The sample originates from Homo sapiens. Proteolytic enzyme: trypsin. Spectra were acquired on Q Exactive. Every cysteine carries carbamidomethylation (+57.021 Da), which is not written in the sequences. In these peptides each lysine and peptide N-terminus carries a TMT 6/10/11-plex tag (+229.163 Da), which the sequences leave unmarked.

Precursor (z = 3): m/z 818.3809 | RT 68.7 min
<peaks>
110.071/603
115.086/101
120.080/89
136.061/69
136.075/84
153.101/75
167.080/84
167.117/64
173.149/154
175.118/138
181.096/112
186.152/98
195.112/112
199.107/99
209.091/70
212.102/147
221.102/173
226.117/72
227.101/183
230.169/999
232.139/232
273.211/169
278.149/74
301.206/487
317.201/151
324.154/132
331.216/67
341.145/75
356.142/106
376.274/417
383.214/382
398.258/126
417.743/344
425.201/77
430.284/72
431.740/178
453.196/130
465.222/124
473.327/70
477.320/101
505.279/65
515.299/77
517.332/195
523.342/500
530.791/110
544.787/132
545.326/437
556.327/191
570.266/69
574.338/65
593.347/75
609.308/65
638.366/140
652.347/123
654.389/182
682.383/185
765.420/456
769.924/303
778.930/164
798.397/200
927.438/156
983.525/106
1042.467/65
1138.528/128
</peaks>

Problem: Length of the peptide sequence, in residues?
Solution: 16 residues.

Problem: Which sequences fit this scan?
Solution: APFHT[+79.9663]PPEEPNECDFK (confidence 99%)

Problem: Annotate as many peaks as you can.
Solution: 230.17 tag ion | 110.07 immonium H | 523.34 y2 | 301.21 b1 | 765.42 b5-H3PO4 | 545.33 b3 | 376.27 y1 | 383.21 b5-H3PO4++ | 798.40 y4 | 517.33 a3 | 682.38 b4 | 227.10 int PE | 654.39 a4 | 431.74 b6-H3PO4++ | 273.21 a1 | 927.44 y5 | 212.10 int PN | 638.37 y3 | 544.79 b8-H3PO4++ | 324.15 int PPE | 453.20 int PPEE | 1138.53 y7 | 398.26 b2 | 195.11 int PP | 356.14 int PEE | 199.11 int PE-CO | 120.08 immonium F | 341.15 int EPN | 209.09 int PE-H2O | 609.31 b9-H3PO4++ | 167.12 int PP-CO